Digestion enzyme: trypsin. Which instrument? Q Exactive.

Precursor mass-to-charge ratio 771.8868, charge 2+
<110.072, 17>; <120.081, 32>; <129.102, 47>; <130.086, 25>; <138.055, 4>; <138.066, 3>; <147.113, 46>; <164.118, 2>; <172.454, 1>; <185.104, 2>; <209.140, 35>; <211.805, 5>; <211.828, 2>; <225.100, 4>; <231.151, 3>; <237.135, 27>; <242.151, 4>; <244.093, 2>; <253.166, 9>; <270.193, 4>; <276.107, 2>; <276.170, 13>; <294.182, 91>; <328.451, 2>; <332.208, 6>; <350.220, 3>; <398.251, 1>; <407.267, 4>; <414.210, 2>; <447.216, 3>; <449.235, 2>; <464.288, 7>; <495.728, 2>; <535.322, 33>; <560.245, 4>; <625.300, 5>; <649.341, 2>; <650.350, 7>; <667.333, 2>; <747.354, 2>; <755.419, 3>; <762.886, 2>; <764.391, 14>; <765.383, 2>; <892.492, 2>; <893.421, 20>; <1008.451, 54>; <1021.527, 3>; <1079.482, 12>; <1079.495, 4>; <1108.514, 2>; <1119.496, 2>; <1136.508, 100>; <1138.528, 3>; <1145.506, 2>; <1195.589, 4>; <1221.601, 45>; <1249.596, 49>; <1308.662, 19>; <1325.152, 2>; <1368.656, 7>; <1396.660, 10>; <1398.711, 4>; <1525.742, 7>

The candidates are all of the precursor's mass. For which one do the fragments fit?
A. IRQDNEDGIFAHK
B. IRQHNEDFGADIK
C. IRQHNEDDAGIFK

C (IRQHNEDDAGIFK).

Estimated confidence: confident
Ion assignments:
110.072,immonium H
120.081,immonium F
129.102,y1-H2O
130.086,y1-NH3
147.113,y1
242.151,internal-AGI
244.093,internal-NE
253.166,b2-NH3
270.193,b2
276.170,y2-H2O
294.182,y2
398.251,b3
407.267,y3
447.216,b7++
464.288,y4
495.728,b8-H2O++
535.322,y5
560.245,b10-NH3++
625.300,b11++
650.350,y6
762.886,prec-H2O++
765.383,y7
893.421,b7
1008.451,b8
1079.482,b9
1108.514,a10
1136.508,b10
1221.601,a11
1249.596,b11
1396.660,b12